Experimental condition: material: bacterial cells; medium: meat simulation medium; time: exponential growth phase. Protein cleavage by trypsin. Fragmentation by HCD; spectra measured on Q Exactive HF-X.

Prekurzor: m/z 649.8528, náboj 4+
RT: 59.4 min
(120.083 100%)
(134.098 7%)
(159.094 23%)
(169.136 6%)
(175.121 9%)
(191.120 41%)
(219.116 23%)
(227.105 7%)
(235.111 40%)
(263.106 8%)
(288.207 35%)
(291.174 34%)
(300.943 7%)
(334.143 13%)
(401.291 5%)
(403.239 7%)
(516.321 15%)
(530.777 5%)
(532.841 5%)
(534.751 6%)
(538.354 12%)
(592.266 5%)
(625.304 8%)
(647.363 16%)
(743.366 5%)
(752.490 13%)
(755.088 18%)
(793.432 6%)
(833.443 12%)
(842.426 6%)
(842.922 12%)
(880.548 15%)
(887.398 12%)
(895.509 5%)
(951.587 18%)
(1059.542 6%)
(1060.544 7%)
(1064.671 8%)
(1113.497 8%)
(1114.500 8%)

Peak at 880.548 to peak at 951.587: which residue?
The separation is 71.039, consistent with alanine (A) at residue mass 71.037.

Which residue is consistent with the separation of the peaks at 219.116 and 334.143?
It works out to 115.027, which fits aspartate (D) (residue mass 115.027).

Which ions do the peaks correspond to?
m/z 175.121: y(1)
m/z 288.207: y(2)
m/z 401.291: y(3)
m/z 538.354: y(4)
m/z 752.490: y(6)
m/z 880.548: y(7)
m/z 951.587: y(8)
m/z 1064.671: y(9)
m/z 532.841: y(9)++
m/z 895.509: y(16)++
m/z 755.088: y(20)+++
m/z 793.432: y(21)+++
m/z 219.116: b(2)
m/z 334.143: b(3)
m/z 191.120: a(2)
m/z 120.083: imm(F)

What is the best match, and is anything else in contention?
FADPVNYHSESATLLAQTIHLLR
Reliability: 99%